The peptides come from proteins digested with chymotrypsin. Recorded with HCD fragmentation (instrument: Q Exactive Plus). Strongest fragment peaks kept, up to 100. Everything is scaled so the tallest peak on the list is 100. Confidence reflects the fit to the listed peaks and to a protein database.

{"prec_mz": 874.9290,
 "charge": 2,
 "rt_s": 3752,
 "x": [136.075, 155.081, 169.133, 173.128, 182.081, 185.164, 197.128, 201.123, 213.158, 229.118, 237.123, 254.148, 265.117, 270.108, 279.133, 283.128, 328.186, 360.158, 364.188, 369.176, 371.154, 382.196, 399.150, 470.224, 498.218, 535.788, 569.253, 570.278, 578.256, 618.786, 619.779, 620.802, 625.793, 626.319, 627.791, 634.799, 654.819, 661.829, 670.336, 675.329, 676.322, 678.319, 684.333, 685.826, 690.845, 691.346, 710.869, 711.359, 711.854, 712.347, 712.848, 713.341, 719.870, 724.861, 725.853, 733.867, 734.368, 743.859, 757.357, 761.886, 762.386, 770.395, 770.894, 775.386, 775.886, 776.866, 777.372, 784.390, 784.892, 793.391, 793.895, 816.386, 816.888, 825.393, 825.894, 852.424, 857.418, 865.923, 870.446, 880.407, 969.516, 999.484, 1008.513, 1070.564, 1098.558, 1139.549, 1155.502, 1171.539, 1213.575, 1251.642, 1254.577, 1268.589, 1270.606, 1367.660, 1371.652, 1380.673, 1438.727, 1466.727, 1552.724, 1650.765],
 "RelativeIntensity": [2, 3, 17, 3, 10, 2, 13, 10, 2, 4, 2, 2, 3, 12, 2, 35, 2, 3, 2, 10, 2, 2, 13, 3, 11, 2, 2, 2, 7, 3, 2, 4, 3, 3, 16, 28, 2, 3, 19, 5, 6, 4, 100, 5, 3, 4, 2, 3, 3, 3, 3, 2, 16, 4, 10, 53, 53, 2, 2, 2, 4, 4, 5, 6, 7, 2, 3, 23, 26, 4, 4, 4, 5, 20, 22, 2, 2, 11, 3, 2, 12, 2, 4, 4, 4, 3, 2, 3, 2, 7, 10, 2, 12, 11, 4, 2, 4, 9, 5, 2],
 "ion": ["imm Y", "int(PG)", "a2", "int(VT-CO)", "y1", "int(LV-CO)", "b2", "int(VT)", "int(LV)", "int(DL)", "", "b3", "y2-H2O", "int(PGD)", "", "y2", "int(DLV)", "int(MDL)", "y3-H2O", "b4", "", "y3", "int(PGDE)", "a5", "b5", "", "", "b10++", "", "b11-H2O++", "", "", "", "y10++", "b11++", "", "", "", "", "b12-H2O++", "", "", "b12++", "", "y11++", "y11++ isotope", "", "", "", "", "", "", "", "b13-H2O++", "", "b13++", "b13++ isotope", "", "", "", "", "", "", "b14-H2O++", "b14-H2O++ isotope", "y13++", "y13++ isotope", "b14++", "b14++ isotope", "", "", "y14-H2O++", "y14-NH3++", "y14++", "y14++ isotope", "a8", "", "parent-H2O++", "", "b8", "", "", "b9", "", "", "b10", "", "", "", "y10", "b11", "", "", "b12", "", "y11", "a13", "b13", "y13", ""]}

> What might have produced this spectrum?
1) VPGDEPREKMDLVTY 99%

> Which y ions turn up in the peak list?
y1, y2, y3, y10, y11, y13 and y14.

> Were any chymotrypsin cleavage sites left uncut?
Uncut after L12; total 1.

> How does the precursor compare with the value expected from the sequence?
The error is -0.9 ppm relative to the theoretical m/z of 874.9298.